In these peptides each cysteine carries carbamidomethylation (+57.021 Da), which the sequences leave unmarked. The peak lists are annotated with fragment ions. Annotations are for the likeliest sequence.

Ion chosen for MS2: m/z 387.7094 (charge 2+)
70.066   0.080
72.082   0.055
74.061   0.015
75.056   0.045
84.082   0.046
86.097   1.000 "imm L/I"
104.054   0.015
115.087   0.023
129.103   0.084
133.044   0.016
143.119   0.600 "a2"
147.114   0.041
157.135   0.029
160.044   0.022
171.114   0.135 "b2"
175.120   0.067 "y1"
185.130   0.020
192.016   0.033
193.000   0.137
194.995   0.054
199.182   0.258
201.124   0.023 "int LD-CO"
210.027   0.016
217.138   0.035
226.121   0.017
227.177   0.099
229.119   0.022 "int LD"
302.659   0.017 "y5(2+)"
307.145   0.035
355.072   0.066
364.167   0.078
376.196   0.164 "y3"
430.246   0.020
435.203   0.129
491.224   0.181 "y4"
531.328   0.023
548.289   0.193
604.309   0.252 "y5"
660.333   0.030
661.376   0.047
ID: GILDSNR (prob. 0.90)
Chemical formula: C31H55N11O12; Theoretical neutral mass: 773.4032 Da; Precursor error: +1.4 ppm; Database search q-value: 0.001; Residues whose order the peaks leave open: G1-I2, S5-N6
Likely also present: LLIAGCK (2+, m/z 387.73): 147.114 [y1]; 227.177 [b2]; 307.145 [y2]; 364.167 [y3]; 435.203 [y4]; 548.289 [y5]; 661.376 [y6]

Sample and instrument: The proteins were cleaved with trypsin. Note that the instrument was Q Exactive.